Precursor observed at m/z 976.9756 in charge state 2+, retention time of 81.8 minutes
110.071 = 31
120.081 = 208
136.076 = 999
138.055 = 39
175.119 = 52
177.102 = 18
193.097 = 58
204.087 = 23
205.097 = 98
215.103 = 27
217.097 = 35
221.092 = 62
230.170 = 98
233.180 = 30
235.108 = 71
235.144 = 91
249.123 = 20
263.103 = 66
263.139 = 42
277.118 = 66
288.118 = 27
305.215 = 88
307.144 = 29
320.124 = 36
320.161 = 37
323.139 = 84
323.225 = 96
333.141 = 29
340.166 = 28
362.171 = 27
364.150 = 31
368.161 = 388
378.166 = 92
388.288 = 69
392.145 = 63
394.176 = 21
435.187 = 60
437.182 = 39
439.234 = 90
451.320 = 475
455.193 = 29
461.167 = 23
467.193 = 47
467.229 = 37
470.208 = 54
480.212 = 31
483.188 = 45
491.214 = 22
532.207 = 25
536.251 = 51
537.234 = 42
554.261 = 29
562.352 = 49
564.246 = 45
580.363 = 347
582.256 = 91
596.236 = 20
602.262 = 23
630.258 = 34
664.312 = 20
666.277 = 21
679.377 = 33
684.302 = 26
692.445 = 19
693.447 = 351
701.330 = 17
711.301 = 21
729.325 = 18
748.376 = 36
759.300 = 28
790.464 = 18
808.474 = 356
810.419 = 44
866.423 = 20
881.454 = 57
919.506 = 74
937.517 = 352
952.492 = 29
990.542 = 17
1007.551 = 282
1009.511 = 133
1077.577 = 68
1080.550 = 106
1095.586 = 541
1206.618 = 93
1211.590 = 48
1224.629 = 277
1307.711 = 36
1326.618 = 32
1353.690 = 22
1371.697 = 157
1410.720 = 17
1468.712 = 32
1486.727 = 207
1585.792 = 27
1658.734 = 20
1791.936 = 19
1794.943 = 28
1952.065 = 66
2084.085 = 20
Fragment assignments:
- 451.320: y1
- 580.363: y2
- 693.447: y3
- 808.474: y4
- 937.517: y5
- 1095.586: y7
- 1224.629: y8
- 1371.697: y9
- 1486.727: y10
- 1585.792: y11
- 205.097: b2
- 368.161: b3
- 467.229: b4
- 582.256: b5
- 729.325: b6
- 562.352: y2-H2O
- 790.464: y4-H2O
- 919.506: y5-H2O
- 990.542: y6-H2O
- 1077.577: y7-H2O
- 1206.618: y8-H2O
- 1353.690: y9-H2O
- 1468.712: y10-H2O
- 866.423: y12-NH3++
- 564.246: b5-H2O
- 177.102: a2
- 340.166: a3
- 439.234: a4
- 554.261: a5
- 701.330: a6
- 193.097: int(GY-CO)
- 215.103: int(VD)
- 221.092: int(GY)
- 235.108: int(DF-CO)
- 235.144: int(YV-CO)
- 249.123: int(FE-CO)
- 263.103: int(DF)
- 263.139: int(YV)
- 277.118: int(FE)
- 288.118: int(ESA)
- 320.161: int(GYV)
- 362.171: int(VDF)
- 364.150: int(FES)
- 378.166: int(YVD)
- 392.145: int(DFE)
- 435.187: int(GYVD)
- 491.214: int(VDFE)
- 120.081: immonium F
- 136.076: immonium Y
- 305.215: whole tag
Call: FGYVDFESAEDLEK(tmtpro)
How sure: confident, 99%
Next best: none close
Mods: a TMTpro tag on K14
Chemical formula: C83[13C]7H130N16[15N]2O30
Calculated monoisotopic mass: 1951.9376 Da
Intensity explained: 74%
Backbone bonds with an ion: 11 of 13
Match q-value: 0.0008
Observed mass: 1951.937 Da

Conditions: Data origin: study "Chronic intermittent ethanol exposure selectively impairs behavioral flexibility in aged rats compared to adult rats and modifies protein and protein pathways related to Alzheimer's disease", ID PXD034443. Sample: Rattus norvegicus. Recorded for this sample: material: hippocampus; time: young adult (8 weeks old at start); tmt mix: ethanol gavage and water gavage rats; fraction: 10. Enzyme used for proteolysis: trypsin. Which instrument? Q Exactive HF.